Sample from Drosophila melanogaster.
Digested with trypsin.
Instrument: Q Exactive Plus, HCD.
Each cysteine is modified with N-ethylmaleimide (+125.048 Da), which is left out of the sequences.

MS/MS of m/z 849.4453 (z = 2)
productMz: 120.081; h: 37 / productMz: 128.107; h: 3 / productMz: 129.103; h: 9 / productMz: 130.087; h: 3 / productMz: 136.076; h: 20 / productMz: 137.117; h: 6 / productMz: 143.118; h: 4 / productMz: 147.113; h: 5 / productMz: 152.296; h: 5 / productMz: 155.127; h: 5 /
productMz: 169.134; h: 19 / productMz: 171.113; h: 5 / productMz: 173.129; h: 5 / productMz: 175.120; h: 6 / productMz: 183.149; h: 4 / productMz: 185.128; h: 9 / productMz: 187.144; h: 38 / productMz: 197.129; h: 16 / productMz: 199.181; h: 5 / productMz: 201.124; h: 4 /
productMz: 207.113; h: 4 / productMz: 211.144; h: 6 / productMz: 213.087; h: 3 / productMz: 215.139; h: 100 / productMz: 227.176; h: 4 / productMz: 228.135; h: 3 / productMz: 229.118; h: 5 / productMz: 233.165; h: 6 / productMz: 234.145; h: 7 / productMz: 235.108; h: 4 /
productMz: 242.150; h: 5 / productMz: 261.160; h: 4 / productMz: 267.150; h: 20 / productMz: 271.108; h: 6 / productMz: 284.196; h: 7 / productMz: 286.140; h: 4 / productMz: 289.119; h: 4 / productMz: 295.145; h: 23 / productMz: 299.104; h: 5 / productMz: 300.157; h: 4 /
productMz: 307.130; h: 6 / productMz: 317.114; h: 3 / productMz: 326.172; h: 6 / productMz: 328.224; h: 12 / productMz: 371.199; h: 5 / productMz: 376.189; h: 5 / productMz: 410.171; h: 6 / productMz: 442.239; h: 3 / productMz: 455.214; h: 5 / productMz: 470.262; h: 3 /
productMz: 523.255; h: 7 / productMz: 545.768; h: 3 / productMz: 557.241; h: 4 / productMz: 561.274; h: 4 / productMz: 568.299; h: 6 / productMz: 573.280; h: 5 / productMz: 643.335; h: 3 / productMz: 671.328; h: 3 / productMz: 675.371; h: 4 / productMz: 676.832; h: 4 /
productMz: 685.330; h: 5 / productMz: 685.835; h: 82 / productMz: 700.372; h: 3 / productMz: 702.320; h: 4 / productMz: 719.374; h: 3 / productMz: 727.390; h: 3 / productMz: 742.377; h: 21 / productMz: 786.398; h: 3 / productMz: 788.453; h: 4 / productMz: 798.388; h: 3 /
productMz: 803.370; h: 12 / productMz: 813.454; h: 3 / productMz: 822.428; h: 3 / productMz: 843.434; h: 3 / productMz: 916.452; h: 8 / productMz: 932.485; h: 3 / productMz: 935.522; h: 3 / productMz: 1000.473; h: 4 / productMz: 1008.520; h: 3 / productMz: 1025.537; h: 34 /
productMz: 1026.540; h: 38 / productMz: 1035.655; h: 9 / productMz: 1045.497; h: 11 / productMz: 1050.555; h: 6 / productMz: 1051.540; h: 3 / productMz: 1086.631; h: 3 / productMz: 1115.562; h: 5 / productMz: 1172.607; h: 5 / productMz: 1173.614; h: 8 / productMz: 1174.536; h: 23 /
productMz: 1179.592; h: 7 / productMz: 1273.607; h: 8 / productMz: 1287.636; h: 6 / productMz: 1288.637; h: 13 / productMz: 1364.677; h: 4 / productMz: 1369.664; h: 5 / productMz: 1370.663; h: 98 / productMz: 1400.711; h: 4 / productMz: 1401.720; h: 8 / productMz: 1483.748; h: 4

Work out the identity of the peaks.
y(1) +K[Label:13C(6)15N(2)] = 155.127; y(3) +SE = 371.199; y(4) +A = 442.239; y(5) +M = 573.280; y(6) +E = 702.320; y(7) +T = 803.370; y(8) +L = 916.452; y(9) +E = 1045.497; y(9)^2 = 523.255; y(10) +E = 1174.536; y(11) +V = 1273.607; y(12) +P = 1370.663; y(12)^2 = 685.835; y(13) +I = 1483.748; y(13)^2 = 742.377; b(2) +TL = 215.139; b(3) +I = 328.224; y(1)-18 = 137.117; y(12)-18^2 = 676.832; b(2)-18 = 197.129; a(2) = 187.144; int IP-28 = 183.149; int LI-28 = 199.181; int VE-28 = 201.124; int IP = 211.144; int LI = 227.176; int VE = 229.118; int PVE = 326.172; int PVEE = 455.214; int PVEEL = 568.299

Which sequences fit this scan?
TLIPVEELTEMASEK[Label:13C(6)15N(2)]
Confidence: 0.99

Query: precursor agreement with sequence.
That is an error of +4.5 ppm, since the calculated m/z is 849.4415.

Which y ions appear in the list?
y1, y3, y4, y5, y6, y7, y8, y9, y10, y11, y12 and y13.